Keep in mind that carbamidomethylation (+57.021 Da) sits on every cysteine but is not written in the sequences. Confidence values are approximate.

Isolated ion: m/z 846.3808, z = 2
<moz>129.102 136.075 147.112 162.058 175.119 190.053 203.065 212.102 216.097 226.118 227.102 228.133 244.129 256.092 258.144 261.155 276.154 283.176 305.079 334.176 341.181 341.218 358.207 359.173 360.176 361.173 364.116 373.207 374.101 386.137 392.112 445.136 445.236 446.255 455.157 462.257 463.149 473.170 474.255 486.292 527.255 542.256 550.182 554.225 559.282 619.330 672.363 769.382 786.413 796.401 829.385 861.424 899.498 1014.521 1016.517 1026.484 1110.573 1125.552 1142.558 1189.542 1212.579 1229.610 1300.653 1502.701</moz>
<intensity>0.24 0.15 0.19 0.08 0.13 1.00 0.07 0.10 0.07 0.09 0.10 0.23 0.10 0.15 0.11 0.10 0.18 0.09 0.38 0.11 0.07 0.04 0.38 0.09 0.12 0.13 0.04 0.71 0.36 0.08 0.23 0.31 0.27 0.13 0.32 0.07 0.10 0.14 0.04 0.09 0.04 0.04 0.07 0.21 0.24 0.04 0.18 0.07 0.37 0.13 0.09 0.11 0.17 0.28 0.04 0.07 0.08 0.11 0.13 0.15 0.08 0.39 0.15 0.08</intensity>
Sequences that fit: {"[Acetyl]-M[Oxidation]DSASQDINLNSPNK": 0.99}
Mods: acetylation on the N-terminus and oxidation on M1
Mass error: +0.1 ppm
Explained intensity: 61%
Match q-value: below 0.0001
From protein: Tumor protein D54 (Tpd52l2, Q9CYZ2)
Protein positions: 1-15
Observed mass: 1690.747 Da
Marked peaks: 190.053 b1; 1229.610 y11; 358.207 y3; 305.079 b2; 786.413 y7; 374.101 b3-H2O; 445.136 b4-H2O; 1014.521 y9; 445.236 y4; 129.102 y1-H2O; 559.282 y5; 228.133 int(IN); 392.112 b3; 147.112 y1; 672.363 y6; 899.498 y8; 1300.653 y12; 1125.552 y10-NH3; 463.149 b4; 244.129 y2-NH3; 212.102 int(PN); 261.155 y2; 162.058 a1; 1212.579 y11-NH3; 1502.701 y14; 769.382 y7-NH3; 341.181 y3-NH3; 550.182 b5; 216.097 int(SQ); 203.065 int(DS); 542.256 y5-NH3; 341.218 int(INL); 364.116 a3

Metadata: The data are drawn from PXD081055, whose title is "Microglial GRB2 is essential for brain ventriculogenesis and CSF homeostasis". Sample organism: Mus musculus. The sample: material: whole brain; genotype: wild type (Grb2 fl/fl control). The peptides come from proteins digested with trypsin. Spectra were acquired by HCD fragmentation; the instrument was Q Exactive Plus.